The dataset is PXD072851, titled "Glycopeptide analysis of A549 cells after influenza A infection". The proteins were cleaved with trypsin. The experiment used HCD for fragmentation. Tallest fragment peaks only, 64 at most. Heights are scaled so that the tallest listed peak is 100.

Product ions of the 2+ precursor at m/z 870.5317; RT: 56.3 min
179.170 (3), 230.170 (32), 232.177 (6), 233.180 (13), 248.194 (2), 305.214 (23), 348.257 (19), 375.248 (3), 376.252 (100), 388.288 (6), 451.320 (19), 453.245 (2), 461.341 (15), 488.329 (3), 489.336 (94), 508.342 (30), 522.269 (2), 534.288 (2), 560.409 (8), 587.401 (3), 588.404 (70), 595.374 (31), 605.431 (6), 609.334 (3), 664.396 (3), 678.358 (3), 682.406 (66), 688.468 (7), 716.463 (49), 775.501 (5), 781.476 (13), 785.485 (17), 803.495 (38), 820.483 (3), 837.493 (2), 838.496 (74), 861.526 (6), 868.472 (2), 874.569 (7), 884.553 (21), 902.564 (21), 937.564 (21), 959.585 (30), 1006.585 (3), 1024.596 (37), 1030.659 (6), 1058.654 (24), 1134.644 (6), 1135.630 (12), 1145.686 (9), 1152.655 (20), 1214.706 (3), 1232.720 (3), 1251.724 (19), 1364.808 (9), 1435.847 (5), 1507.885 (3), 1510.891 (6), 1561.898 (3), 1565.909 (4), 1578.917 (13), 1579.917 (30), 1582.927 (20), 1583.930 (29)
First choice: [+304.2071]-AIVQSVGVSSGK[+304.2071]
Confidence in the match: 99%
Other contenders: none
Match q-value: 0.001 | Precursor neutral mass: 1739.049 Da
Explained peaks: tag ion at 305.214 | a1 at 348.257 | b1 at 376.252 | y1 at 451.320 | a2 at 461.341 | b2 at 489.336 | y2 at 508.342 | a3 at 560.409 | b3 at 588.404 | y3 at 595.374 | y4-18 at 664.396 | y4 at 682.406 | a4 at 688.468 | b4 at 716.463 | a5 at 775.501 | y5 at 781.476 | b5-18 at 785.485 | b5 at 803.495 | y6-18 at 820.483 | y6 at 838.496 | prec-18(2+) at 861.526 | a6 at 874.569 | b6-18 at 884.553 | b6 at 902.564 | y7 at 937.564 | b7 at 959.585 | y8-18 at 1006.585 | y8 at 1024.596 | a8 at 1030.659 | b8 at 1058.654 | y9-18 at 1134.644 | y9-17 at 1135.630 | b9 at 1145.686 | y9 at 1152.655 | b10-18 at 1214.706 | b10 at 1232.720 | y10 at 1251.724 | y11 at 1364.808